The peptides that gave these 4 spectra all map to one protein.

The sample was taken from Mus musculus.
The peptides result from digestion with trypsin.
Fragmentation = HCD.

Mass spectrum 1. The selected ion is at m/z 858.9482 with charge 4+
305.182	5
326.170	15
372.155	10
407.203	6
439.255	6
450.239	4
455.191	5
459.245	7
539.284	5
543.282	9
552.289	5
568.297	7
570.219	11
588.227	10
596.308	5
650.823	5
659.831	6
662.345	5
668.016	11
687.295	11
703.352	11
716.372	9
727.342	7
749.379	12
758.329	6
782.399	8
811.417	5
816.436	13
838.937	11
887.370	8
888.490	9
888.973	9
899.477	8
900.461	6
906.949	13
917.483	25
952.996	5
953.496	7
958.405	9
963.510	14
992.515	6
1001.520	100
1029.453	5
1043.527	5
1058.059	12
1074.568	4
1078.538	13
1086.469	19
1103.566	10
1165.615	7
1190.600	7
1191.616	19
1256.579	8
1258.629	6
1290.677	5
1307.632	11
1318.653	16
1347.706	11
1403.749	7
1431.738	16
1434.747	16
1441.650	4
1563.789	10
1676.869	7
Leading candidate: SYRPAQLTWSQLPEVLESGVLDTLSTEERK
Probability correct: 0.99
What each peak is: y5 = 662.345, y6 = 749.379, y8 = 963.510, y9 = 1078.538, y10 = 1191.616, y10++ = 596.308, y11 = 1290.677, y12 = 1347.706, y13 = 1434.747, y14 = 1563.789, y14++ = 782.399, y15 = 1676.869, y15++ = 838.937, y17++ = 952.996, y18++ = 1001.520, y18+++ = 668.016, y19++ = 1058.059, y21++ = 1165.615, y25+++ = 953.496, b3 = 407.203, b6 = 703.352, b7 = 816.436, b8 = 917.483, b8++ = 459.245, b9 = 1103.566, b9++ = 552.289, b10 = 1190.600, b11 = 1318.653, b11++ = 659.831, b12 = 1431.738, b12++ = 716.372, b18++ = 1043.527, y4-H2O = 543.282, y18-H2O++ = 992.515, b8-H2O = 899.477, b8-NH3 = 900.461, b8-H2O++ = 450.239, b11-H2O++ = 650.823, a12 = 1403.749, int. PEV = 326.170, int. LPEV = 439.255, int. PEVLE = 568.297

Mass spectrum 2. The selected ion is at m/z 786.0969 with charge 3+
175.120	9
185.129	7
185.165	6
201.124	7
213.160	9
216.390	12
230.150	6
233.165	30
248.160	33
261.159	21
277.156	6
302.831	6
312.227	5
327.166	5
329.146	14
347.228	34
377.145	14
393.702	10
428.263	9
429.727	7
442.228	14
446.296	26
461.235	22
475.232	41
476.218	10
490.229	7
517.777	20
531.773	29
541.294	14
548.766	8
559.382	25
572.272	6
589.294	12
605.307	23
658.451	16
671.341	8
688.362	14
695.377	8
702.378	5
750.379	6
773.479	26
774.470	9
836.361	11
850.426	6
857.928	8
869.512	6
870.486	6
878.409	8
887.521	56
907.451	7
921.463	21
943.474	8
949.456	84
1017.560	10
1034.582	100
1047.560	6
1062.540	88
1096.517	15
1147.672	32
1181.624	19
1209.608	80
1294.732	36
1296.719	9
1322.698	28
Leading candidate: IASRPTC[Carbamidomethyl]YLFLFNDVLVVTK
Probability correct: 0.99
What each peak is: y2 = 248.160, y3 = 347.228, y4 = 446.296, y5 = 559.382, y6 = 658.451, y7 = 773.479, y8 = 887.521, y9 = 1034.582, y10 = 1147.672, y11 = 1294.732, b2 = 185.129, b4 = 428.263, b7++ = 393.702, b8 = 949.456, b8++ = 475.232, b9 = 1062.540, b9++ = 531.773, b10 = 1209.608, b10++ = 605.307, b11 = 1322.698, y2-H2O = 230.150, y8-H2O = 869.512, y8-NH3 = 870.486, y9-NH3 = 1017.560, a8 = 921.463, int. VL-CO = 185.165, int. VT = 201.124, int. VL = 213.160, int. LF-CO = 233.165, int. LF = 261.159, int. YL = 277.156, int. VLV = 312.227, int. NDV = 329.146, int. FND = 377.145, int. NDVL = 442.228, int. FNDV = 476.218, int. LFND = 490.229

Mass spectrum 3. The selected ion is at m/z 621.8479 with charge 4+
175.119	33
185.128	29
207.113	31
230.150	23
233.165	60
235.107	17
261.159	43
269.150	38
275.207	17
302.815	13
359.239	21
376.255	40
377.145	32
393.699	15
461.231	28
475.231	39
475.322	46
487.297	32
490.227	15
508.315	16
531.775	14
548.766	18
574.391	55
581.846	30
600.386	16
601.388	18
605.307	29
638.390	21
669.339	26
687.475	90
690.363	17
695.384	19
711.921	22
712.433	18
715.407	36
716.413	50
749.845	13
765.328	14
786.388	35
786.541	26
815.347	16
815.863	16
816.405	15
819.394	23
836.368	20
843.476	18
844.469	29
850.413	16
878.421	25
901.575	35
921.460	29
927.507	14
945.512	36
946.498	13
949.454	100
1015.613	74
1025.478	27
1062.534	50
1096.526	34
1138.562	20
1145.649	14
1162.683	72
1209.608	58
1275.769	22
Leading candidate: IASRPTC[Carbamidomethyl]YLFLFNDVLVVTKK
Probability correct: 0.99
What each peak is: y2 = 275.207, y3 = 376.255, y4 = 475.322, y5 = 574.391, y6 = 687.475, y7 = 786.541, y8 = 901.575, y9 = 1015.613, y9++ = 508.315, y10 = 1162.683, y10++ = 581.846, y11 = 1275.769, y11++ = 638.390, y12++ = 711.921, b2 = 185.128, b7 = 786.388, b7++ = 393.699, b8 = 949.454, b8++ = 475.231, b9 = 1062.534, b9++ = 531.775, b10 = 1209.608, b10++ = 605.307, y10-NH3 = 1145.649, a8 = 921.460, int. TK = 230.150, int. LF-CO = 233.165, int. LF = 261.159, int. FND = 377.145, int. LFND = 490.227

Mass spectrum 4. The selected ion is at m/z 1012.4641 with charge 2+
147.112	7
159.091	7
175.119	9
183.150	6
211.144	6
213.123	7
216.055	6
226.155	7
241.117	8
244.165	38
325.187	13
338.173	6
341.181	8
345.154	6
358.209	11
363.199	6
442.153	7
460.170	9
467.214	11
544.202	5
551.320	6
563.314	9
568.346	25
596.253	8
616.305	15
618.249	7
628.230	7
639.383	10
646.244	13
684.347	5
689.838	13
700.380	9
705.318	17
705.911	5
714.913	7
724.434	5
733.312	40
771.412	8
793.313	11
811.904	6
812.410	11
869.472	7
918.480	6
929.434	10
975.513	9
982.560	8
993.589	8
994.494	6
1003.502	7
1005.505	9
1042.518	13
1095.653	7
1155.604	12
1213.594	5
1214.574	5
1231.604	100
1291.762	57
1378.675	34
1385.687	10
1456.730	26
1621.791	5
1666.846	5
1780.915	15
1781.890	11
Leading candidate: DGETGWFPESFAHSITSR
Probability correct: 0.99
What each peak is: y1 = 175.119, y3 = 363.199, y5 = 563.314, y6 = 700.380, y7 = 771.412, y8 = 918.480, y9 = 1005.505, y11 = 1231.604, y11++ = 616.305, y12 = 1378.675, y12++ = 689.838, y14 = 1621.791, b5 = 460.170, b6 = 646.244, b7 = 793.313, y11-H2O = 1213.594, y11-NH3 = 1214.574, b5-H2O = 442.153, b6-H2O = 628.230, a6 = 618.249, int. TGW = 345.154, W immonium = 159.091

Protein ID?
Rho guanine nucleotide exchange factor 16 (Arhgef16, Q3U5C8).

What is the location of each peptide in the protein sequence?
SYRPAQLTWSQLPEVLESGVLDTLSTEERK (259-288), IASRPTCYLFLFNDVLVVTK (524-543), IASRPTCYLFLFNDVLVVTKK (524-544), DGETGWFPESFAHSITSR (677-694).

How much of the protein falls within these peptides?
Sequence coverage: 69/713 residues, 10%.